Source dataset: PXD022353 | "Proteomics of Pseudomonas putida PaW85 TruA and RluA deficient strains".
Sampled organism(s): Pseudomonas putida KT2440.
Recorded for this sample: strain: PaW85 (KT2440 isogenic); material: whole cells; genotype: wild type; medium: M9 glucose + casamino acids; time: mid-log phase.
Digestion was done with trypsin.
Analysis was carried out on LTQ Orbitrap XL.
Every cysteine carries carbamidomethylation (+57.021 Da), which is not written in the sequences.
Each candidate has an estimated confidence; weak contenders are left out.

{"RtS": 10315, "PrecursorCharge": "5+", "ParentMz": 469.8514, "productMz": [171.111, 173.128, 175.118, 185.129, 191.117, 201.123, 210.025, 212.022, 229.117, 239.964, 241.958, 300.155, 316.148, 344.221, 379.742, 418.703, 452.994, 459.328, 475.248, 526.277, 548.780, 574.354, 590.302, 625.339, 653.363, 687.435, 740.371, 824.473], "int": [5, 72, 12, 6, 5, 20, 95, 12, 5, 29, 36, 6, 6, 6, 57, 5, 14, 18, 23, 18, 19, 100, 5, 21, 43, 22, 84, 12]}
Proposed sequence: LAEHFHTLFTNEFAIDALKK
Est. probability: 90%
Calculated mass: 2344.2216 Da | Precursor error: -0.4 ppm | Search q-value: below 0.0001 | Organism: Pseudomonas putida | Neutral mass: 2344.221 Da | Stretches of unproven order: L1-A2, E3-T7, T10-F13, A17-K20
Fragment matches: b2 (185.129), internal AID (300.155), y6²⁺ (344.221), y7²⁺ (379.742), b7²⁺ (418.703), y4 (459.328), b8²⁺ (475.248), b9²⁺ (548.780), y5 (574.354), b10-H2O²⁺ (590.302), y11²⁺ (625.339), y6 (687.435)